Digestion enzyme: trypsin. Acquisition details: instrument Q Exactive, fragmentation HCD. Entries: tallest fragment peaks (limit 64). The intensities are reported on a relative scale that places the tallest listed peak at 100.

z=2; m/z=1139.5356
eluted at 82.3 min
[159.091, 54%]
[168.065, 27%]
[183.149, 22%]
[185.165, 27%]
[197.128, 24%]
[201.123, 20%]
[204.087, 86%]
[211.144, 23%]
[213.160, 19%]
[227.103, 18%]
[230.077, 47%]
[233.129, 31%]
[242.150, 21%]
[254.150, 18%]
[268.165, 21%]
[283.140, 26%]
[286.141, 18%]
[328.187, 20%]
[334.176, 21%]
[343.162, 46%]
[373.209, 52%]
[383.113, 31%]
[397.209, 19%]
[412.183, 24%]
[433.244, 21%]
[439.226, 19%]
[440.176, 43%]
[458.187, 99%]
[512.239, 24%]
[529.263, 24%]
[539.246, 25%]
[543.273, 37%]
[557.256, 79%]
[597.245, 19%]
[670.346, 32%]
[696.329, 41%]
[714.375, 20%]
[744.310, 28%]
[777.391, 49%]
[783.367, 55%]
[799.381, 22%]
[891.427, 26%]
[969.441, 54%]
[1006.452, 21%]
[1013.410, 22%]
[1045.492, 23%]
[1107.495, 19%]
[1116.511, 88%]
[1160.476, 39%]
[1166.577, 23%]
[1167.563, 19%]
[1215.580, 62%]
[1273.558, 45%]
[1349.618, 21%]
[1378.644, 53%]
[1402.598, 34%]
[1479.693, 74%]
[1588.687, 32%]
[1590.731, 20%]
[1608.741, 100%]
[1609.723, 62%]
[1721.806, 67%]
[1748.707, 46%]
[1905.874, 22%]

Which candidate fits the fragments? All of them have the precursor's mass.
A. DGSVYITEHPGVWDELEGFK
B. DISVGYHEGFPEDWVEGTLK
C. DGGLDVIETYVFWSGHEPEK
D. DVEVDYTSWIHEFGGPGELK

Candidate C: DGGLDVIETYVFWSGHEPEK. How many b and y ions match? 0 for A, 0 for B, 17 for C and 0 for D.

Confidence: 99%
Ions assigned:
| m/z | ion |
|---|---|
| 1608.74 | y13 |
| 458.19 | b5 |
| 1116.51 | y9 |
| 557.26 | b6 |
| 1479.69 | y12 |
| 1721.81 | y14 |
| 1215.58 | y10 |
| 783.37 | y7 |
| 159.09 | W immonium |
| 969.44 | y8 |
| 1378.64 | y11 |
| 373.21 | y3 |
| 230.08 | b3 |
| 343.16 | b4 |
| 440.18 | b5-H2O |
| 696.33 | y6 |
| 670.35 | b7 |
| 185.17 | internal-VI-CO |
| 539.25 | b6-H2O |
| 529.26 | a6 |
| 1045.49 | b10-H2O |
| 1905.87 | b17 |
| 799.38 | b8 |
| 328.19 | internal-LDV |
| 1590.73 | y13-H2O |
| 213.16 | internal-VI |
| 227.10 | internal-EP |
| 286.14 | internal-GLD |